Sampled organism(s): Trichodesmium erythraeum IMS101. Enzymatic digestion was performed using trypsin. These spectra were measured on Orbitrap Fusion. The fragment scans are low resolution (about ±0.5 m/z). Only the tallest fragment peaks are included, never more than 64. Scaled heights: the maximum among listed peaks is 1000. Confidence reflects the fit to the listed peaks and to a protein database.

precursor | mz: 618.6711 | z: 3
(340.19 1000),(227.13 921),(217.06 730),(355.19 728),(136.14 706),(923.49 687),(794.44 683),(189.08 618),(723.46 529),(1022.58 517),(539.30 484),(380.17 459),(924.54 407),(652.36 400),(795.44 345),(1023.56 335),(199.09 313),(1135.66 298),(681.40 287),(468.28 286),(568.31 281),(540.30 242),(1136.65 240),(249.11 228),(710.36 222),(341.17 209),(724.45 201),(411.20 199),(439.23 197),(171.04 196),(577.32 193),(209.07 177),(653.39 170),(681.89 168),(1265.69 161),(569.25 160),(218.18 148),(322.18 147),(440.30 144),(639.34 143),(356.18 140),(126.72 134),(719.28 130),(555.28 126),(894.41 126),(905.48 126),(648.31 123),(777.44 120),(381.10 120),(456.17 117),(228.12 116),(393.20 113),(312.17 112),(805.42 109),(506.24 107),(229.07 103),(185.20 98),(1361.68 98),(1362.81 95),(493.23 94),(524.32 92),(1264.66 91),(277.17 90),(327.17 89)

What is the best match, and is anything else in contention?
SEYLPEIVEAAIAIHAK 0.99

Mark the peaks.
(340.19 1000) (unassigned),(227.13 921) (unassigned),(217.06 730) (b2),(355.19 728) (y3),(136.14 706) (immonium Y),(923.49 687) (y9),(794.44 683) (y8),(189.08 618) (a2),(723.46 529) (y7),(1022.58 517) (y10),(539.30 484) (y5),(380.17 459) (b3),(924.54 407) (y9 isotope),(652.36 400) (y6),(795.44 345) (y8 isotope),(1023.56 335) (y10 isotope),(199.09 313) (b2-H2O),(1135.66 298) (y11),(681.40 287) (y13^2+),(468.28 286) (y4),(568.31 281) (y11^2+),(540.30 242) (unassigned),(1136.65 240) (y11 isotope),(249.11 228) (unassigned),(710.36 222) (unassigned),(341.17 209) (unassigned),(724.45 201) (y7 isotope),(411.20 199) (unassigned),(439.23 197) (unassigned),(171.04 196) (unassigned),(577.32 193) (unassigned),(209.07 177) (unassigned),(653.39 170) (y6 isotope),(681.89 168) (unassigned),(1265.69 161) (unassigned),(569.25 160) (unassigned),(218.18 148) (y2),(322.18 147) (unassigned),(440.30 144) (unassigned),(639.34 143) (unassigned),(356.18 140) (y3 isotope),(126.72 134) (unassigned),(719.28 130) (b6),(555.28 126) (unassigned),(894.41 126) (unassigned),(905.48 126) (y9-H2O),(648.31 123) (unassigned),(777.44 120) (y8-NH3),(381.10 120) (b3 isotope),(456.17 117) (unassigned),(228.12 116) (unassigned),(393.20 113) (unassigned),(312.17 112) (unassigned),(805.42 109) (unassigned),(506.24 107) (unassigned),(229.07 103) (unassigned),(185.20 98) (unassigned),(1361.68 98) (y13),(1362.81 95) (y13 isotope),(493.23 94) (b4),(524.32 92) (unassigned),(1264.66 91) (y12),(277.17 90) (unassigned),(327.17 89) (unassigned)

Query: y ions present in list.
y2, y3, y4, y5, y6, y7, y8, y9, y10, y11, y12 and y13.

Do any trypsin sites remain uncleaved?
Missed cleavages: none.

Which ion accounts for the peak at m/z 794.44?
Peak m/z 794.44 -> y8: the last 8 residues (AAIAIHAK), charge 1+.

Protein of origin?
CoA-binding (Tery_2396, Q112G0), residues 83 to 99.